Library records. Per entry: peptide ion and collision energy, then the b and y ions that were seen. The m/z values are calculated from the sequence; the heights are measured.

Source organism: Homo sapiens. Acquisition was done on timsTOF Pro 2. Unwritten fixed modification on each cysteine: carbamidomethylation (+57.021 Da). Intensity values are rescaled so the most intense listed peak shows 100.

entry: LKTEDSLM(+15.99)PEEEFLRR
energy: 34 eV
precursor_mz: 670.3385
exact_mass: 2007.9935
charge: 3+
mz: [343.234,360.711,472.277,538.280,587.304,769.369,833.891,849.458,884.415,948.462,1075.553]
ab: [72,51,46,47,31,45,60,35,100,69,41]
ann: ["b3","y5^2+","b4","y8^2+","b5","y12^2+","y13^2+","y6","y14^2+","y15^2+","y8"]

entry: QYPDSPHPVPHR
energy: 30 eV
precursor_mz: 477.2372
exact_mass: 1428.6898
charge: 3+
mz: [371.709,409.231,463.751,508.299,521.265,569.791,605.352,651.323,742.411,839.464,1041.522]
ab: [80,53,47,29,55,85,100,75,72,41,44]
ann: ["y6^2+","y3","y8^2+","y4","y9^2+","y10^2+","y5","y11^2+","y6","y7","y9"]

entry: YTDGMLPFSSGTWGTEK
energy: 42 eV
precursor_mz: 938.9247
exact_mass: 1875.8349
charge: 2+
mz: [276.155,380.145,437.167,568.207,620.304,681.291,721.352,778.373,865.405,925.412,952.437,1099.505,1196.558,1309.642]
ab: [43,47,35,47,70,100,50,64,60,30,34,72,51,41]
ann: ["y2","b3","b4","b5","y5","b6","y6","y7","y8","b8","y9","y10","y11","y12"]

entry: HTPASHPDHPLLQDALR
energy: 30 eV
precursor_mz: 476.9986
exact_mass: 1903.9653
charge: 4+
mz: [239.114,316.151,359.240,422.191,474.267,490.720,494.236,539.247,589.320,602.326,631.295,715.410,785.410,828.494,843.374,925.547]
ab: [51,72,39,64,100,29,49,49,28,68,32,99,44,33,36,35]
ann: ["b2","b6^2+","y3","b8^2+","y4","b9^2+","b5","b10^2+","y10^2+","y5","b6","y6","y14^2+","y7","b8","y8"]

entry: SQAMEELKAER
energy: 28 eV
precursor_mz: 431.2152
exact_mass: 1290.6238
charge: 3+
mz: [375.199,437.735,503.255,503.294,538.774,616.378,745.420,874.463]
ab: [60,100,80,90,98,41,28,46]
ann: ["y3","y7^2+","y8^2+","y4","y9^2+","y5","y6","y7"]

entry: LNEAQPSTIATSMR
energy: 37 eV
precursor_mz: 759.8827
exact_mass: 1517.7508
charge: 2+
mz: [228.134,357.177,428.214,494.239,556.273,565.276,678.360,740.357,779.408,841.405,866.440,954.489,963.493,1091.551,1162.589,1291.631]
ab: [13,100,18,12,33,23,24,15,18,24,19,16,51,13,14,17]
ann: ["b2","b3","b4","y4","b5","y5","y6","b7","y7","b8","y8","b9","y9","y10","y11","y12"]

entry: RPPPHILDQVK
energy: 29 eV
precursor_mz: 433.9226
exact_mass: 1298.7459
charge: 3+
mz: [254.161,293.166,349.708,426.751,448.267,463.764,489.267,585.326,602.351,715.435,852.494,926.521]
ab: [71,72,5,100,56,61,56,61,60,56,23,23]
ann: ["b2","b5^2+","b6^2+","y7^2+","b4","b8^2+","y4","b5","y5","y6","y7","b8"]

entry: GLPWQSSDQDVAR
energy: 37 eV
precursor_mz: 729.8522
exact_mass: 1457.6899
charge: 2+
mz: [345.224,454.245,460.251,582.303,588.310,703.337,790.369,871.394,877.401,1005.460,1191.539,1288.592]
ab: [96,47,86,60,96,73,68,100,67,51,49,49]
ann: ["y3","b4","y4","b5","y5","y6","y7","b8","y8","y9","y10","y11"]